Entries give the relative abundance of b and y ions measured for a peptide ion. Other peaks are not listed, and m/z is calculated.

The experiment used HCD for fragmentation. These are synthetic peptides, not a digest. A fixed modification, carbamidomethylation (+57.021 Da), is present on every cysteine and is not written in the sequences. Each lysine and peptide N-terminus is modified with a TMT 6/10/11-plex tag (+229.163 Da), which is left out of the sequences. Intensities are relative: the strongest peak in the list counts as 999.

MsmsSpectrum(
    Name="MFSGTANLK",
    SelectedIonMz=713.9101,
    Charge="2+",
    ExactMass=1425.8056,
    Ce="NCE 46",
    peakList={361.21: (999, "b1+"), 376.28: (470, "y1+"), 489.36: (230, "y2+"), 508.28: (390, "b2+"), 595.31: (240, "b3+"), 603.40: (140, "y3+"), 652.33: (240, "b4+"), 674.44: (110, "y4+"), 753.38: (280, "b5+"), 775.49: (30, "y5+"), 824.42: (120, "b6+"), 832.51: (30, "y6+"), 919.54: (40, "y7+"), 938.46: (160, "b7+")}
)

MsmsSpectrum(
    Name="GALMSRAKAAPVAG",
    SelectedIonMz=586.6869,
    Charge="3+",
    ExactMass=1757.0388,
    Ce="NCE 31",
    peakList={147.08: (666, "y2+"), 343.20: (666, "y4+"), 423.25: (333, "b6++"), 700.92: (333, "y12++"), 708.43: (666, "b10++"), 806.49: (999, "b12++")}
)

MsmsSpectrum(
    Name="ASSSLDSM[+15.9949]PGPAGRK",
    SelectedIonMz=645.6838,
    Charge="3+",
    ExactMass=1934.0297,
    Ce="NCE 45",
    peakList={301.21: (350, "b1+"), 376.28: (699, "y1+"), 379.25: (40, "y5++"), 388.24: (210, "b2+"), 456.28: (460, "y7++"), 475.27: (310, "b3+"), 562.30: (719, "b4+"), 589.40: (40, "y3+"), 675.39: (270, "b5+"), 790.41: (999, "b6+"), 814.51: (160, "y6+"), 877.45: (400, "b7+"), 911.56: (450, "y7+"), 1559.77: (60, "b14+")}
)

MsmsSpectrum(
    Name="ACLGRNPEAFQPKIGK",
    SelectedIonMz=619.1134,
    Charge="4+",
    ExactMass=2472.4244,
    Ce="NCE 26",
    peakList={376.28: (235, "y1+"), 394.23: (529, "b5++"), 433.30: (235, "y2+"), 451.25: (764, "b6++"), 500.85: (940, "y5++"), 524.99: (176, "y10+++"), 546.38: (176, "y3+"), 564.30: (294, "b8++"), 564.88: (118, "y6++"), 574.32: (59, "b3+"), 638.41: (353, "y7++"), 643.36: (294, "b13+++"), 673.93: (588, "y8++"), 681.05: (353, "b14+++"), 725.08: (235, "y15+++"), 737.38: (529, "b11++"), 786.98: (999, "y10++"), 844.00: (411, "y11++")}
)

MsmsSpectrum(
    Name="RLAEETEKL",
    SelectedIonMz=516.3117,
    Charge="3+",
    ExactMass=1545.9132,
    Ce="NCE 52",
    peakList={132.10: (200, "y1+"), 193.64: (999, "b1++"), 250.18: (120, "b2++"), 285.70: (190, "b3++"), 350.22: (629, "b4++"), 386.27: (729, "b1+"), 414.74: (440, "b5++"), 465.27: (120, "b6++"), 489.36: (699, "y2+"), 499.36: (120, "b2+"), 529.79: (90, "b7++"), 570.39: (160, "b3+"), 618.40: (230, "y3+"), 699.44: (270, "b4+"), 719.45: (130, "y4+"), 828.48: (170, "b5+"), 848.49: (50, "y5+"), 929.53: (30, "b6+"), 1058.57: (110, "b7+")}
)

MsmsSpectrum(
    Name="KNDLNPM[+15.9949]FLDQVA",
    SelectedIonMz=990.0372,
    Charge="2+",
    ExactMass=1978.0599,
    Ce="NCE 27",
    peakList={189.12: (10, "y2+"), 317.18: (30, "y3+"), 432.21: (20, "y4+"), 545.29: (10, "y5+"), 570.84: (50, "b6++"), 587.43: (40, "b1+"), 644.36: (220, "b7++"), 692.36: (20, "y6+"), 701.47: (20, "b2+"), 717.89: (400, "b8++"), 774.44: (450, "b9++"), 816.50: (210, "b3+"), 831.95: (869, "b10++"), 895.98: (999, "b11++"), 929.58: (90, "b4+"), 936.45: (150, "y8+"), 945.51: (739, "b12++"), 1043.62: (420, "b5+"), 1050.49: (10, "y9+"), 1287.71: (40, "b7+"), 1434.78: (20, "b8+"), 1547.87: (10, "b9+"), 1662.89: (10, "b10+")}
)

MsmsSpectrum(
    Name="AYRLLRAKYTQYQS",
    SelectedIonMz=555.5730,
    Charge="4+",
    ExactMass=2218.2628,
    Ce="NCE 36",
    peakList={106.05: (333, "y1+"), 234.11: (178, "y2+"), 301.21: (67, "b1+"), 310.69: (289, "b3++"), 334.89: (44, "b6+++"), 367.23: (67, "b4++"), 397.17: (44, "y3+"), 477.65: (44, "b8+++"), 532.00: (44, "b9+++"), 565.69: (222, "b10+++"), 608.37: (999, "b11+++"), 662.73: (688, "b12+++"), 705.41: (222, "b13+++"), 800.46: (67, "y11++"), 912.06: (89, "b11++")}
)

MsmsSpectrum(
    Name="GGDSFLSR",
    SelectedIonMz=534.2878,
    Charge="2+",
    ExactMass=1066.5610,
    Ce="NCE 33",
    peakList={175.12: (829, "y1+"), 262.15: (90, "y2+"), 287.19: (70, "b1+"), 344.21: (30, "b2+"), 375.24: (40, "y3+"), 459.24: (999, "b3+"), 522.30: (40, "y4+"), 546.27: (310, "b4+"), 609.34: (809, "y5+"), 693.34: (549, "b5+"), 724.36: (10, "y6+"), 781.38: (30, "y7+"), 806.42: (270, "b6+"), 893.46: (160, "b7+")}
)

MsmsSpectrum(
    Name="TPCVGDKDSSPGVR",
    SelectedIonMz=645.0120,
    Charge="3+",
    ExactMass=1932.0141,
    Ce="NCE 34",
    peakList={175.12: (430, "y1+"), 331.22: (460, "b1+"), 428.27: (90, "b2+"), 537.81: (529, "y8++"), 588.30: (40, "b3+"), 602.33: (490, "y6+"), 608.84: (30, "b7++"), 623.83: (70, "y10++"), 666.36: (500, "b8++"), 673.37: (30, "y11++"), 709.87: (60, "b9++"), 717.35: (40, "y7+"), 744.39: (90, "b5+"), 753.38: (310, "y12++"), 801.91: (999, "y13++"), 830.42: (210, "b12++"), 859.42: (180, "b6+"), 879.96: (240, "b13++")}
)

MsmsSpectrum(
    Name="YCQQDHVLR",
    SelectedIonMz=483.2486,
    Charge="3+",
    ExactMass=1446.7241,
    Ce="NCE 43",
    peakList={175.12: (999, "y1+"), 262.67: (150, "y4++"), 288.20: (480, "y2+"), 387.27: (500, "y3+"), 393.23: (629, "b1+"), 524.33: (559, "y4+"), 553.26: (519, "b2+"), 639.36: (200, "y5+"), 681.32: (200, "b3+"), 767.42: (60, "y6+"), 809.38: (50, "b4+"), 924.41: (160, "b5+")}
)